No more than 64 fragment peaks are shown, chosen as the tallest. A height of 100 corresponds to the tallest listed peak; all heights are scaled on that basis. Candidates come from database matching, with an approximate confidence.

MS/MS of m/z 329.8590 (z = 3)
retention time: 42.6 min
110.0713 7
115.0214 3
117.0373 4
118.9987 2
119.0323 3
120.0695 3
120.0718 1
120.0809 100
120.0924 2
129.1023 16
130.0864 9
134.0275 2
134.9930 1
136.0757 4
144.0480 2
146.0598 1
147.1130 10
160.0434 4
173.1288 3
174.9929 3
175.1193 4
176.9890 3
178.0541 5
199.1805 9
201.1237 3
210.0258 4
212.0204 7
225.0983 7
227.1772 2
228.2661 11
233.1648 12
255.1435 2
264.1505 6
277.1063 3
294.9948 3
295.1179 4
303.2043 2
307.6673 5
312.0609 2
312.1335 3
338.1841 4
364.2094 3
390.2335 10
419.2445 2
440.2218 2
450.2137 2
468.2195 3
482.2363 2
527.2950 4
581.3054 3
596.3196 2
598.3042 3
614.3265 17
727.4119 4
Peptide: FLLSHSGVK
Conf.: very high
Molecular formula: C46H74N12O12; Calculated monoisotopic mass: 986.5549 Da; Mass error: +0.3 ppm; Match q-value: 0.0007; Residues whose order the peaks leave open: F1-L2, G7-V8
Fragment assignments:
Imm-H: 110.0713
Imm-F: 120.0809
y1-H2O: 129.1023
y1-NH3: 130.0864
y1: 147.1130
internal LS-CO: 173.1288
internal LL-CO: 199.1805
internal LS: 201.1237
internal SH: 225.0983
internal LL: 227.1772
a2: 233.1648
y5-H2O(2+): 255.1435
y5(2+): 264.1505
y3: 303.2043
y6(2+): 307.6673
internal SHS: 312.1335
internal LSH: 338.1841
y7(2+): 364.2094
y4: 390.2335
y5: 527.2950
y6-H2O: 596.3196
y6: 614.3265
y7: 727.4119

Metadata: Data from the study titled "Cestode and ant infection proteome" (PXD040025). Organism: Temnothorax nylanderi. Digested with trypsin. Mass spectrometer Q Exactive HF, fragmentation HCD.